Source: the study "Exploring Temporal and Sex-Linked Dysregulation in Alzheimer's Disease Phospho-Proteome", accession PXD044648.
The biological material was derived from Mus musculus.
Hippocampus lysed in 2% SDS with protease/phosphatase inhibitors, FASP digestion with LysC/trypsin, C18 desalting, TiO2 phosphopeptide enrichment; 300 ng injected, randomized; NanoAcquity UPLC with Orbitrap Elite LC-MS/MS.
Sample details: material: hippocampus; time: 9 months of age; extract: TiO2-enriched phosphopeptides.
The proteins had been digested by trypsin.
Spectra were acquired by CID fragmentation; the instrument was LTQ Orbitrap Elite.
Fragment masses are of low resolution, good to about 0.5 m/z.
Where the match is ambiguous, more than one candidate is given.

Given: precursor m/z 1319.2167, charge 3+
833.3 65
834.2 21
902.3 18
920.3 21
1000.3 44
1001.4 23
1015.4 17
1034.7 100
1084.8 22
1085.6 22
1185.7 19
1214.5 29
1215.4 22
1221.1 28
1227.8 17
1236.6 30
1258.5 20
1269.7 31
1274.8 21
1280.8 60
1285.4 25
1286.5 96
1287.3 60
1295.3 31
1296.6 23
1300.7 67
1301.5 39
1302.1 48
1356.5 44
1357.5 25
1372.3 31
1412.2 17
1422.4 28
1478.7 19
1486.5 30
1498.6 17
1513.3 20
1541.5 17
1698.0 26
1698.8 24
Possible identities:
1. APS(ph)PEPPTEEVAAETNSTPDDLEAQDALS(ph)PETTEEK: likely, 80%
2. APSPEPPT(ph)EEVAAETNSTPDDLEAQDALS(ph)PETTEEK: long shot, 5%
These differ only in where the modification sits.
Protein match: NCK-interacting protein with SH3 domain (Nckipsd, Q9ESJ4) | Residues: 258-293
Peaks accounted for for the leading candidate:
| m/z | ion |
|---|---|
| 833.3 | y7 |
| 834.2 | y7 isotope |
| 902.3 | y8-H3PO4 |
| 1000.3 | y8 |
| 1001.4 | y8 isotope |
| 1015.4 | y9-H3PO4 |
| 1034.7 | y18 2+ |
| 1084.8 | y19 2+ |
| 1185.7 | y21 2+ |
| 1214.5 | b11 |
| 1215.4 | b11 isotope |
| 1258.5 | b13-H3PO4 |
| 1285.4 | b12 |
| 1286.5 | p-H3PO4 3+ |
| 1300.7 | y23 2+ |
| 1356.5 | b13 |
| 1357.5 | b13 isotope |
| 1412.2 | y26-H2O 2+ |
| 1422.4 | b27 2+ |
| 1478.7 | b28 2+ |
| 1498.6 | y13 |
| 1513.3 | b29-H3PO4 2+ |
| 1698.0 | y31 2+ |